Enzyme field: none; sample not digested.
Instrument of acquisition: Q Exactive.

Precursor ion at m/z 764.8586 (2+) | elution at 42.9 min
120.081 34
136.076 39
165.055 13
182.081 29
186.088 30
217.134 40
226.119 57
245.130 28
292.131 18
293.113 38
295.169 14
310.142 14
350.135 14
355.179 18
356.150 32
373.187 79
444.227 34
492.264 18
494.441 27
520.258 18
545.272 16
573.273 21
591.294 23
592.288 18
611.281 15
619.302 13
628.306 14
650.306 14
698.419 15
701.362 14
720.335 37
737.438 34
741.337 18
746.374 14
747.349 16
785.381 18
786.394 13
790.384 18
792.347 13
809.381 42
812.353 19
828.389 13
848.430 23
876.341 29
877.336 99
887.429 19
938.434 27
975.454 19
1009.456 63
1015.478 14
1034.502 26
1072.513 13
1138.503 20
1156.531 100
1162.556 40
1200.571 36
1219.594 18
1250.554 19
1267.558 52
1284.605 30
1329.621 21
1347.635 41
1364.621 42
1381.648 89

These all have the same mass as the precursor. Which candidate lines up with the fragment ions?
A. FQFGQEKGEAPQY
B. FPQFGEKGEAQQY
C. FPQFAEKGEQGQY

(C)
In terms of matched b and y ions, the counts are 5 for A, 11 for B and 18 for C.

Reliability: 99%
Ion assignments:
  1156.531 y10
  1381.648 y12
  373.187 b3
  1009.456 y9
  226.119 int PQ
  1267.558 y11-NH3
  1364.621 y12-NH3
  809.381 y7
  1347.635 b12
  217.134 a2
  1162.556 b10
  136.076 imm. Y
  293.113 y2-NH3
  720.335 b6
  444.227 b8-H2O(2+)
  120.081 imm. F
  186.088 int QG
  1284.605 y11
  182.081 y1
  245.130 b2
  938.434 y8
  1034.502 b9
  591.294 b5
  848.430 b7
  1329.621 b12-H2O
  573.273 b5-H2O
  1138.503 y10-H2O
  887.429 b8-H2O
  355.179 b3-H2O
  492.264 a4
  292.131 y2-H2O
  520.258 b4
  1219.594 b11
  310.142 y2
  701.362 int PQFAEK
  350.135 y3-NH3
  792.347 y7-NH3